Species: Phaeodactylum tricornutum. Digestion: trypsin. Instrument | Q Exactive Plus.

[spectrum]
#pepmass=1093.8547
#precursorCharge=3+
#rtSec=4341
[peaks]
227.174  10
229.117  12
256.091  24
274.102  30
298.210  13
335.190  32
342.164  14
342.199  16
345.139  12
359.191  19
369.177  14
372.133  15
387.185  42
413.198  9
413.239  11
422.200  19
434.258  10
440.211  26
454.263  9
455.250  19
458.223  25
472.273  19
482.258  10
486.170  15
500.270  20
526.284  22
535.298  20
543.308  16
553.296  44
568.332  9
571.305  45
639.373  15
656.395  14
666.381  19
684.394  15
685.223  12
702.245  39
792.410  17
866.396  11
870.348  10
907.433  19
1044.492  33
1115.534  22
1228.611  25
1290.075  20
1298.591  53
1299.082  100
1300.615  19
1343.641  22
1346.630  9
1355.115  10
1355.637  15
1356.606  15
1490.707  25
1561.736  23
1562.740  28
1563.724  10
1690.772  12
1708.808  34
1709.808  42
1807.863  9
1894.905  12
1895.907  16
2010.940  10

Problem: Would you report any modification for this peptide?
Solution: Yes: carbamidomethylation on C10.

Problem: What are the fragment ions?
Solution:
- internal-LL, 227.174
- internal-DL, 229.117
- b3-H2O, 256.091
- b3, 274.102
- internal-LLA, 298.210
- y3, 335.190
- internal-DLL, 342.199
- a4, 359.191
- b4-H2O, 369.177
- internal-PNC[+57.0215], 372.133
- b4, 387.185
- internal-DLLA, 413.239
- y4, 434.258
- internal-EQTV, 458.223
- a5, 472.273
- b5-H2O, 482.258
- b5, 500.270
- a6, 543.308
- b6-H2O, 553.296
- b6, 571.305
- a7, 656.395
- b7-H2O, 666.381
- b7, 684.394
- internal-PNC[+57.0215]NTD, 702.245
- y7, 792.410
- y8, 907.433
- y9, 1044.492
- y10, 1115.534
- y11, 1228.611
- y23-NH3++, 1290.075
- y23++, 1298.591
- y23++ iso1, 1299.082
- y12, 1343.641
- y24++, 1355.115
- y13, 1490.707
- y14, 1561.736
- y14 iso1, 1562.740
- y15, 1708.808
- y15 iso1, 1709.808
- y16, 1807.863
- y17, 1894.905
- y17 iso1, 1895.907

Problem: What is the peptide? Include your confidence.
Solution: GTDLLALPNC[+57.0215]NTDSVFAFDLAHDEQTVTSK
Estimated confidence: high, 99%

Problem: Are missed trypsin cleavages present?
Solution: Count: 0.

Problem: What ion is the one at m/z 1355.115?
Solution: m/z 1355.115 is y24++: the last 24 residues (LPNCNTDSVFAFDLAHDEQTVTSK), charge 2+.

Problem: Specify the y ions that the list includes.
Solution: y3, y4, y7, y8, y9, y10, y11, y12, y13, y14, y15, y16, y17, y23 and y24.

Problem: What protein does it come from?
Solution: Uncharacterized protein (PTTT1_LOCUS7803, A0A8J9S126), residues 396 to 425.